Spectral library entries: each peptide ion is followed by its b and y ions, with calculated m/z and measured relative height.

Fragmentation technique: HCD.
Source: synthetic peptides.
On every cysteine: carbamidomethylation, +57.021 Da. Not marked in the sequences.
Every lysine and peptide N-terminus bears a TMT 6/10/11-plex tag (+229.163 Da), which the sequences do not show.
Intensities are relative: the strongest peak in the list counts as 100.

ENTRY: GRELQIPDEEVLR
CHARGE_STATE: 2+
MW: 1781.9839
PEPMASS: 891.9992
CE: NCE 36
|mass|rel. int. [%]|ion|
|:-:|:-:|:-:|
|175.119|73|y1|
|288.203|9|y2|
|387.271|27|y3|
|443.293|14|b2|
|516.314|23|y4|
|569.825|27|b8++|
|572.335|9|b3|
|634.346|9|b9++|
|645.357|100|y5|
|698.867|50|b10++|
|748.401|23|b11++|
|748.907|9|y12++|
|804.943|14|b12++|
|857.436|27|y7|
|926.562|18|b6|
|970.520|9|y8|
|1098.579|5|y9|
|1138.642|77|b8|
|1211.663|18|y10|
|1267.684|14|b9|
|1340.706|14|y11|
|1396.727|14|b10|
|1495.795|5|b11|
|1608.879|14|b12|
//

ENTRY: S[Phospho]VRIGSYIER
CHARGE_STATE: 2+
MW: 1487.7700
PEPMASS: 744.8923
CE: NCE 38
|mass|rel. int. [%]|ion|
|:-:|:-:|:-:|
|175.119|100|y1|
|304.162|5|y2|
|397.169|4|b1|
|417.246|3|y3|
|497.277|3|y8++|
|546.812|12|y9++|
|580.309|3|y4|
|593.315|1|b8++|
|667.341|4|y5|
|724.362|16|y6|
|837.446|17|y7|
//

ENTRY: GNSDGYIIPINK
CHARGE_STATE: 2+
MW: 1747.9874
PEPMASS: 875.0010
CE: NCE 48
|mass|rel. int. [%]|ion|
|:-:|:-:|:-:|
|287.192|27|b1|
|376.276|27|y1|
|401.235|26|b2|
|488.267|16|b3|
|490.319|36|y2|
|603.294|100|b4|
|603.403|9|y3|
|660.315|91|b5|
|700.456|34|y4|
|813.540|4|y5|
|823.378|85|b6|
|936.462|23|b7|
|1049.547|3|b8|
//

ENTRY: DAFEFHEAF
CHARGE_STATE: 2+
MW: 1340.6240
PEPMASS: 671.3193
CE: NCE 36
|mass|rel. int. [%]|ion|
|:-:|:-:|:-:|
|166.086|6|y1|
|237.123|2|y2|
|345.197|6|b1|
|416.234|10|b2|
|488.740|18|b6++|
|503.225|3|y4|
|553.261|12|b7++|
|563.303|18|b3|
|588.780|2|b8++|
|692.345|97|b4|
|839.414|100|b5|
|976.473|2|b6|
//

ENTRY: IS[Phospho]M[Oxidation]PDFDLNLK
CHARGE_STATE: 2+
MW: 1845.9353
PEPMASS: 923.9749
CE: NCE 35
|mass|rel. int. [%]|ion|
|:-:|:-:|:-:|
|343.254|100|b1|
|376.276|97|y1|
|489.360|43|y2|
|510.253|21|b2|
|603.403|31|y3|
|716.487|91|y4|
|831.514|22|y5|
|978.582|50|y6|
|1093.609|6|y7|
|1190.662|66|y8|
//

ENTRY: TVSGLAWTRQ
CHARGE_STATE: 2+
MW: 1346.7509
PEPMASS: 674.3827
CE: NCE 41
|mass|rel. int. [%]|ion|
|:-:|:-:|:-:|
|147.076|10|y1|
|303.178|7|y2|
|331.218|38|b1|
|404.225|5|y3|
|430.286|17|b2|
|517.318|13|b3|
|574.340|46|b4|
|590.305|5|y4|
|601.348|19|b9++|
|661.342|8|y5|
|687.424|78|b5|
|758.461|100|b6|
|774.426|4|y6|
|831.447|13|y7|
|918.479|33|y8|
|944.540|15|b7|
|1017.548|30|y9|
|1045.588|10|b8|
//

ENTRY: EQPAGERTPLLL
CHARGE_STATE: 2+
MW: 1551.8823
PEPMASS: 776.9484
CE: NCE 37
|mass|rel. int. [%]|ion|
|:-:|:-:|:-:|
|132.102|2|y1|
|245.186|13|y2|
|359.213|100|b1|
|455.323|10|y4|
|487.271|97|b2|
|499.267|36|b7++|
|549.791|14|b8++|
|556.370|3|y5|
|584.324|11|b3|
|598.317|3|b9++|
|654.859|37|b10++|
|655.361|49|b4|
|711.401|33|b11++|
|712.383|15|b5|
|712.472|9|y6|
|841.425|25|b6|
|898.536|8|y8|
|969.573|7|y9|
|997.526|2|b7|
|1066.625|69|y10|
|1098.574|1|b8|
|1194.684|25|y11|
|1308.711|2|b10|
//